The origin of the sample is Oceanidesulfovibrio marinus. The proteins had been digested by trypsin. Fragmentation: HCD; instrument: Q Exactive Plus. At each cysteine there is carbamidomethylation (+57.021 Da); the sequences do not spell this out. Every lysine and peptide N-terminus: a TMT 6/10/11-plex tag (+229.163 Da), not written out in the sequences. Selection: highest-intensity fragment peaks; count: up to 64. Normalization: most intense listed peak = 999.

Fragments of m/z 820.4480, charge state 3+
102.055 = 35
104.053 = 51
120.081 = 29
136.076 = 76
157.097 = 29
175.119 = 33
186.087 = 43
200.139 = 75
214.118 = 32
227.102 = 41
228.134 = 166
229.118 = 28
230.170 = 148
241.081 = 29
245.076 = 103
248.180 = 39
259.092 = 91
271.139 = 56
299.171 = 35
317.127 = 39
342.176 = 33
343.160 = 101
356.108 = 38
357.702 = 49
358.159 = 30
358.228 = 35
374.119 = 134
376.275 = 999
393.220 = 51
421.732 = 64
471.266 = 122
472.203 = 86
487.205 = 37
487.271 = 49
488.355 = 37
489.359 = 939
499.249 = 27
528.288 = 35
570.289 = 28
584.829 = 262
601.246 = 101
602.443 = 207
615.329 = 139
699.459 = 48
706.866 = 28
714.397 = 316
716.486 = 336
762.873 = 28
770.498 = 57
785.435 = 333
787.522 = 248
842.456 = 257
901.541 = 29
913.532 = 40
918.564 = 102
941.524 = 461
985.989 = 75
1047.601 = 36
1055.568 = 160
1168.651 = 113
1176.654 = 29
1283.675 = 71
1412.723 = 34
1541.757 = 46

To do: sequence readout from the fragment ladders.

Precursor record: m/z 820.4480 | charge 3+ | neutral mass 2458.322 Da.

y ions, from the C-terminus, starting at water plus a proton (19.018):
y1 376.275: +357.257 = K(+229.16)
y2 489.359: +113.084 = L/I
y3 602.443: +113.084 = L/I
y4 716.486: +114.043 = N
y5 787.522: +71.036 = A
y6 918.564: +131.042 = M
y7 1047.601: +129.037 = E
y8 1176.654: +129.053 = E
What is left from the last y ion to MH+: 1282.68 = a gap of unknown composition

Stepping through the b ions from the N-terminus, beginning from a proton (1.007):
b1 358.228: +357.221 = Q with the terminal +229.16
b2 487.271: +129.043 = E
b3 615.329: +128.058 = Q
b4 714.397: +99.068 = V
b5 785.435: +71.038 = A
b6 842.456: +57.021 = G
b7 941.524: +99.068 = V
b8 1055.568: +114.044 = N
b9 1168.651: +113.083 = L/I
b10 1283.675: +115.024 = D
b11 1412.723: +129.048 = E
b12 1541.757: +129.034 = E

With a calculated mass of 2458.314 Da, QEQVAGVNLDEEMANLIK is the matched peptide. The masses do not tell L from I, so that choice is not read from the ladders.

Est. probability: 99%
Peak annotations:
102.055	imm E
104.053	imm M
157.097	internal GV
186.087	internal AN
200.139	internal QV-CO
214.118	internal VN
228.134	internal QV
229.118	internal LD
230.170	whole tag
241.081	internal EE-H2O
245.076	internal DE
259.092	internal EE
271.139	internal GVN
299.171	internal QVA
317.127	internal MAN
342.176	internal AGVN
343.160	internal NLD
356.108	internal DEE-H2O
358.159	internal LDE
358.228	b1
374.119	internal DEE
376.275	y1
472.203	internal NLDE
487.205	internal LDEE
487.271	b2
489.359	y2
602.443	y3
615.329	b3
699.459	y4-NH3
714.397	b4
716.486	y4
770.498	y5-NH3
785.435	b5
787.522	y5
842.456	b6
901.541	y6-NH3
913.532	a7
918.564	y6
941.524	b7
1047.601	y7
1055.568	b8
1168.651	b9
1176.654	y8
1283.675	b10
1412.723	b11
1541.757	b12